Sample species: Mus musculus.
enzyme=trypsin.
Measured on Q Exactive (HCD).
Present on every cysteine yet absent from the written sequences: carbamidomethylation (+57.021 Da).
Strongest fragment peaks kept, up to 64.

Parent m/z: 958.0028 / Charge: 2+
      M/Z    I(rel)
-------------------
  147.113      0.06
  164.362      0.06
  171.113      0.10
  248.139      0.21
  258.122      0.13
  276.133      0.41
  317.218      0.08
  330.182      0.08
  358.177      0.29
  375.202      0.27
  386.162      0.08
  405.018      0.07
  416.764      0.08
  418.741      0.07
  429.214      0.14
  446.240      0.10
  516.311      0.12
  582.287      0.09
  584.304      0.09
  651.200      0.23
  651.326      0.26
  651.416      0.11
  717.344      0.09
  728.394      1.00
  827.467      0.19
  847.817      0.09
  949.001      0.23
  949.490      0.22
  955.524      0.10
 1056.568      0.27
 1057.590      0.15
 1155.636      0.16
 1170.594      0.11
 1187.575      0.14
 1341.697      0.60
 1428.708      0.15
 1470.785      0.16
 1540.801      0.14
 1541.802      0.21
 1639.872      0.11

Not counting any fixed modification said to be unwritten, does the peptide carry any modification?
No.

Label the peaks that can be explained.
y1 +K at 147.113 | y3 +AV at 317.218 | y5 +AQ at 516.311 | y7 +PD at 728.394 | y8 +V at 827.467 | y9 +Q at 955.524 | y10 +T at 1056.568 | y11 +V at 1155.636 | y13 +GE at 1341.697 | y15 +AQ at 1540.801 | y16 +V at 1639.872 | b2 +QF at 276.133 | b3 +V at 375.202 | b4 +A at 446.240 | b2-H2O at 258.122 | b3-NH3 at 358.177 | b4-NH3 at 429.214 | a2 at 248.139 | precursor-H2O^2+ at 949.001 | precursor-NH3^2+ at 949.490 | int VA at 171.113 | int PDAQAV at 582.287 | y15 13C at 1541.802

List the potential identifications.
QFVAQGEVTQVPDAQAVK [0.99]

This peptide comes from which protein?
Leucine-rich repeat LGI family member 3 (Lgi3, Q8K406), residues 410 to 427.

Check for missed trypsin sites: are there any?
Zero.